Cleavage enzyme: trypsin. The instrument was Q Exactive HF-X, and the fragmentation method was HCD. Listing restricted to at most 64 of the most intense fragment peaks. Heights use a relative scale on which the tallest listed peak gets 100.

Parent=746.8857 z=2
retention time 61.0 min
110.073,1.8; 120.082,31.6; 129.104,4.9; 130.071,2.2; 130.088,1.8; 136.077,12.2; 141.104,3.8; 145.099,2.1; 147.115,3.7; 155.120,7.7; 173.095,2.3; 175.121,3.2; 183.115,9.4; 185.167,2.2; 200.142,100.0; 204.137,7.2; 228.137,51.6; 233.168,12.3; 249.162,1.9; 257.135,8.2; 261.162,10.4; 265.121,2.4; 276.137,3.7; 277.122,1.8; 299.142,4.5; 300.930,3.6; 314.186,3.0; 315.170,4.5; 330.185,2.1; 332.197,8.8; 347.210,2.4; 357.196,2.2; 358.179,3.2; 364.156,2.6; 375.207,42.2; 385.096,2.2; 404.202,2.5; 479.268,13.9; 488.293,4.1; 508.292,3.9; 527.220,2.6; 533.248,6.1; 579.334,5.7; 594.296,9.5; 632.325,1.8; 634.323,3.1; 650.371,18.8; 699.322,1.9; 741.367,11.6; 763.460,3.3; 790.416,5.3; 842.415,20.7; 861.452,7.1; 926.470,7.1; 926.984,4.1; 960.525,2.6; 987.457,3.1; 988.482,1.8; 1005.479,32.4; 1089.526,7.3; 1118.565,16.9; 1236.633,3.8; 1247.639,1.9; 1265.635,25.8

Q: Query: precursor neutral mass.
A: Using (m/z − 1.00728) × 2, the mass is 1491.757 Da.

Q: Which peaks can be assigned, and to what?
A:
120.08  imm(F)
129.10  y1-H2O
130.09  y1-NH3
136.08  imm(Y)
147.12  y1
200.14  a2
204.14  y2
228.14  b2
233.17  int IF-CO
261.16  int IF
265.12  int YT
276.14  int FQ
314.19  y3-H2O
315.17  y3-NH3
332.20  y3
347.21  a3
357.20  b3-H2O
358.18  b3-NH3
364.16  int TFD
375.21  b3
479.27  y4
488.29  b4
527.22  int YTFD
594.30  y5
741.37  y6
842.42  y7
1005.48  y8
1118.57  y9
1265.64  y10

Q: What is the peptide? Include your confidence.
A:
1. NIFLYTFDFQGK - 0.99

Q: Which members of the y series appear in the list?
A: y1, y2, y3, y4, y5, y6, y7, y8, y9 and y10.

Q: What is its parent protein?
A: GNAT family N-acetyltransferase (KIJ07_04635, A0ABS7V443, Leuconostoc gelidum), residues 96 to 107.

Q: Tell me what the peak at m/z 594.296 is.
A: At m/z 594.296: y5, corresponding to the last 5 residues (DFQGK), charge 1+.